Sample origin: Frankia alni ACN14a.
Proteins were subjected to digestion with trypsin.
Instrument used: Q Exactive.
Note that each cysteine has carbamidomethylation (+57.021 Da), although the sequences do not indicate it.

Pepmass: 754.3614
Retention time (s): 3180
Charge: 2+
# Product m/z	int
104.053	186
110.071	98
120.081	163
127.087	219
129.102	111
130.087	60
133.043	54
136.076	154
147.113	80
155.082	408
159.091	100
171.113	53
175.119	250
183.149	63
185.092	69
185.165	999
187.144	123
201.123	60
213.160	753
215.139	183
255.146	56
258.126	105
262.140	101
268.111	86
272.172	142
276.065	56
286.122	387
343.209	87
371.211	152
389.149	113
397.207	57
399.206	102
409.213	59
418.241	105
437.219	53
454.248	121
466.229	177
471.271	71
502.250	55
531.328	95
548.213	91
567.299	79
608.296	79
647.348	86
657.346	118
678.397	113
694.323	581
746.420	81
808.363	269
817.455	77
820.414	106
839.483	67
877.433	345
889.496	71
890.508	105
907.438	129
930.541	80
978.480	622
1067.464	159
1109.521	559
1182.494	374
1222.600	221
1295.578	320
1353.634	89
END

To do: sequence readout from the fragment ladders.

The precursor ion (m/z 754.3614, charge 2+) has a neutral mass of 1506.708 Da.

y series | from C-terminus | start H2O + H+ (19.018):
y1 175.119: +156.101 = R
y2 272.172: +97.053 = P
y3 343.209: +71.037 = A
y4 471.271: +128.062 = Q
y5 657.346: +186.075 = W
y6 820.414: +163.068 = Y
y7 877.433: +57.019 = G
y8 978.480: +101.047 = T
y9 1109.521: +131.041 = M
y10 1222.600: +113.079 = L/I
y11 1353.634: +131.034 = M
End of the y ladder to MH+: 154.08 = a gap (could be G + P, in either order)

b ladder, starting at 1.007 for a proton, read from the N-terminus:
b2 155.082: +154.075 = a gap (could be G + P, in either order)
b3 286.122: +131.040 = M
b4 399.206: +113.084 = L/I

From these steps alone: <gap 154.075>MLMTGYWQAPR. Each L may be isoleucine.

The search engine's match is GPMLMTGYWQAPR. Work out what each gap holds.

GP accounts for the 154.075 gap (calc. 154.074).
Whole peptide: calculated 1506.711 Da, measured 1506.708.

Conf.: 99%
Labelled peaks: 104.053 (M immonium), 127.087 (a(2)+), 136.076 (Y immonium), 155.082 (b(2)+), 159.091 (W immonium), 175.119 (y(1)+), 255.146 (y(2)-NH3+), 258.126 (a(3)+), 268.111 (b(3)-H2O+), 272.172 (y(2)+), 286.122 (b(3)+), 343.209 (y(3)+), 371.211 (a(4)+), 399.206 (b(4)+), 471.271 (y(4)+), 657.346 (y(5)+), 820.414 (y(6)+), 877.433 (y(7)+), 978.480 (y(8)+), 1109.521 (y(9)+), 1222.600 (y(10)+), 1353.634 (y(11)+)
Looks chimeric with: IVIDCVNPMGFDK/2 at m/z 754.37, with 147.113 (y(1)+), 213.160 (b(2)+), 262.140 (y(2)+), 466.229 (y(4)+), 694.323 (y(6)+), 808.363 (y(7)+), 907.438 (y(8)+), 1067.464 (y(9)+), 1182.494 (y(10)+), 1295.578 (y(11)+)